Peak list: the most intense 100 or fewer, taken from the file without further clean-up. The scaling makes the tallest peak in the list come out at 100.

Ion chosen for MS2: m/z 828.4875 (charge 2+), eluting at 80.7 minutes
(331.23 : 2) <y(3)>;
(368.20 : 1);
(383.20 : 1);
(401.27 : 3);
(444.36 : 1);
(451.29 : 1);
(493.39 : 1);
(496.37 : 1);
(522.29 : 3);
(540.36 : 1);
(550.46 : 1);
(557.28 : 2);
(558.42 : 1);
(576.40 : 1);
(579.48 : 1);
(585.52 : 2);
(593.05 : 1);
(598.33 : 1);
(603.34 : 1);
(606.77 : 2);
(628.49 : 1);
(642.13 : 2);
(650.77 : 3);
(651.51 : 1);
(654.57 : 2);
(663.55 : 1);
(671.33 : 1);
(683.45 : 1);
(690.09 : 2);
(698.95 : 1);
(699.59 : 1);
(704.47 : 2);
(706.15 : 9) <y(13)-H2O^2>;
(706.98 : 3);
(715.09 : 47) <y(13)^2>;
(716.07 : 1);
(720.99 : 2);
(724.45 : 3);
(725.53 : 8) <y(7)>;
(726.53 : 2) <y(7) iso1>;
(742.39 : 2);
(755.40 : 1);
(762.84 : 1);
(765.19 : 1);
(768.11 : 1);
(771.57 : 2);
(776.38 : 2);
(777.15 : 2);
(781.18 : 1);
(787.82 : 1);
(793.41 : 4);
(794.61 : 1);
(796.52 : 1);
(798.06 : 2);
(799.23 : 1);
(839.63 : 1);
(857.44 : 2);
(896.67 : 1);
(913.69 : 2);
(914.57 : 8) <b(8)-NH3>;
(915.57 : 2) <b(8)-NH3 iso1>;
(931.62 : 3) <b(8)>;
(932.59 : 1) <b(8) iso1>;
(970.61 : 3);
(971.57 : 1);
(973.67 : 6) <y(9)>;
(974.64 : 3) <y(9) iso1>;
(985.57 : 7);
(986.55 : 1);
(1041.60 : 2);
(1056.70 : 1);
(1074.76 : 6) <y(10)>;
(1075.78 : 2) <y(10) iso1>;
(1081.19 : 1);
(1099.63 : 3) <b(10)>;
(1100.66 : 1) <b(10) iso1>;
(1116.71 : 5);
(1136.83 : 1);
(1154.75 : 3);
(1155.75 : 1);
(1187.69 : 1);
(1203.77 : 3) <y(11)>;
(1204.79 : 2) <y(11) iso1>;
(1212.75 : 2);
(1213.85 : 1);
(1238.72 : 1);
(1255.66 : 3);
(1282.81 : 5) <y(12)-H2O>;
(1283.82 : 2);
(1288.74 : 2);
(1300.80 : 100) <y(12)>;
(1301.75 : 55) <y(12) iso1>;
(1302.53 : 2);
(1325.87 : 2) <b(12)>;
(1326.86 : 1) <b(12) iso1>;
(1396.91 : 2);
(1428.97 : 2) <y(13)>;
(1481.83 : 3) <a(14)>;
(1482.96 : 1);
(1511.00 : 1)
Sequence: NIKPETFTPALIALK - 99%
Modifications: none
Elemental formula: C78H130N18O21
Calculated mass: 1654.9658 Da
Explained intensity: 68%
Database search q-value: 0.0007
From protein: Uncharacterized protein (mhp493, Q600G2)
Residues the ladder does not order: N1-I2, F7-T8, P9-A10, A13-K15

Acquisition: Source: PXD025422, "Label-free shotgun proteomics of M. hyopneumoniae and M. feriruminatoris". Species in the dataset: Mesomycoplasma hyopneumoniae 232 and Mycoplasma feriruminatoris. The peptides come from proteins digested with trypsin. Acquisition: CID on LTQ Orbitrap Velos. Low-resolution MS/MS; allow 0.5 m/z on fragment masses.